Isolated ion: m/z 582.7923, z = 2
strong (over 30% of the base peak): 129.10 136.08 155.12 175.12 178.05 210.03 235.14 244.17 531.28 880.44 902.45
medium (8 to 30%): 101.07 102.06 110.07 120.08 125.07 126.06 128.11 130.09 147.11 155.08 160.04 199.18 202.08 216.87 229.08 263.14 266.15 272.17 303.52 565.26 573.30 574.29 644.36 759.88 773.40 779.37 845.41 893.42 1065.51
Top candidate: VYEEIPGTEK
How sure: very high
Modifications: none
Mass error: -0.8 ppm
Cleavages seen: 6 of 9
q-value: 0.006
Protein: Glutamate synthase subunit beta (KB449_12025, A0ABT6THD1)
Peak identities:
147.11  y1+
531.28  y5+
644.36  y6+
773.40  y7+
902.45  y8+
1065.51  y9+
263.14  b2+
129.10  y1-H2O+
130.09  y1-NH3+
235.14  a2+
574.29  parent-NH3++
155.08  int PG
102.06  imm(E)
136.08  imm(Y)

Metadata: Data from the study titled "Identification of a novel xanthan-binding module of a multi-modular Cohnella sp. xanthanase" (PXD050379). organism=Cohnella sp. The protein sample was treated with trypsin for digestion. The instrument in this experiment was Q Exactive HF; ions were fragmented by HCD.